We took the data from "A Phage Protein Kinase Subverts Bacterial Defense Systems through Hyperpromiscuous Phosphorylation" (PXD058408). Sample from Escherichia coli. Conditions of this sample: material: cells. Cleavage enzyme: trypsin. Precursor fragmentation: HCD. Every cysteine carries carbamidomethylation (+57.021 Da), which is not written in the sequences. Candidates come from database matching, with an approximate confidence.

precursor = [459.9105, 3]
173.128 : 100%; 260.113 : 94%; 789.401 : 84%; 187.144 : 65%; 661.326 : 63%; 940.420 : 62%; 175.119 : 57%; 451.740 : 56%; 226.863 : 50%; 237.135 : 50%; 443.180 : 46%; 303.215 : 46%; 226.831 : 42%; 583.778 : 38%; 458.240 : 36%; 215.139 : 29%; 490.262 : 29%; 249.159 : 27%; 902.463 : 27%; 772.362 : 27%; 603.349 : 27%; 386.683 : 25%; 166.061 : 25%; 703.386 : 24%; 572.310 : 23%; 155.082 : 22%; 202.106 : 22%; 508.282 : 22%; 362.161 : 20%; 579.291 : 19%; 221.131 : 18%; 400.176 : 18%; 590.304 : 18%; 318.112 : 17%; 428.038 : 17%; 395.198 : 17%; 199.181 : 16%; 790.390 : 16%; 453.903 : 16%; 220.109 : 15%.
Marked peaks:
m/z 175.12: y1 +R
m/z 303.22: y2 +K
m/z 661.33: y5 +NED
m/z 395.20: y6++ +Q
m/z 902.46: y7 +L
m/z 451.74: y7++
m/z 508.28: y8++ +I
m/z 772.36: y6-NH3
m/z 386.68: y6-NH3++
m/z 458.24: b4-H2O
m/z 572.31: b5-NH3
m/z 453.90: prec-H2O+++
Peptide matches:
- QAYILQNEDKR (secure, 99%)
Modifications: none
Formula: C59H96N18O20
Precursor mass error: +3.5 ppm
Intensity explained: 29%
Bond coverage: 6 of 10
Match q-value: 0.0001